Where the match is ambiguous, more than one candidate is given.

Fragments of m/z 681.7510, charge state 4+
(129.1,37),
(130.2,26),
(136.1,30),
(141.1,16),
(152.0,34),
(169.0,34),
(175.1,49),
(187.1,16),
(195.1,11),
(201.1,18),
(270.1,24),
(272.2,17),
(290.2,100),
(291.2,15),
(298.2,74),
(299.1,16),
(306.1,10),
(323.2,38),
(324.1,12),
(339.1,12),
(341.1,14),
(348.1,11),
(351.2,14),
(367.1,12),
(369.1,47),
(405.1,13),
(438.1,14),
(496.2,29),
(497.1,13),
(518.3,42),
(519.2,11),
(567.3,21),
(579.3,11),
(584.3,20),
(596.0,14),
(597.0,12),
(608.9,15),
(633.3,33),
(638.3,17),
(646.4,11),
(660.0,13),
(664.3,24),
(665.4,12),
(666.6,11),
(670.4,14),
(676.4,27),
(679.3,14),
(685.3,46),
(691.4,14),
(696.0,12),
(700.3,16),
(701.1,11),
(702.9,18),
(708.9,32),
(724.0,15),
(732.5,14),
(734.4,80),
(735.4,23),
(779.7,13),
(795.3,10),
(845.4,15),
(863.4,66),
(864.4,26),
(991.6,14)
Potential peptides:
* EGEAAGGDHET[+79.9663]ES[+79.9663]TSDKETDIDDR: unlikely, 25%
* EGEAAGGDHET[+79.9663]EST[+79.9663]SDKETDIDDR: unlikely, 25%
* EGEAAGGDHETES[+79.9663]T[+79.9663]SDKETDIDDR: unlikely, 20%
* EGEAAGGDHETES[+79.9663]TS[+79.9663]DKETDIDDR: unlikely, 10%
Same sequence; the site is what is uncertain.
Species: Mus musculus
Ions assigned, taking the likeliest candidate: 169.0 (b2-H2O) | 175.1 (y1) | 187.1 (b2) | 272.2 (y2-H2O) | 290.2 (y2) | 298.2 (b3-H2O) | 369.1 (b4-H2O) | 405.1 (y3) | 496.2 (y8 2+) | 518.3 (y4) | 519.2 (y4 isotope) | 633.3 (y5) | 734.4 (y6) | 735.4 (y6 isotope) | 845.4 (y7-H2O) | 863.4 (y7) | 864.4 (y7 isotope) | 991.6 (y8)

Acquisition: Material from Mus musculus was analysed. Run on Orbitrap Fusion Lumos. The fragment scans are low resolution (about ±0.5 m/z).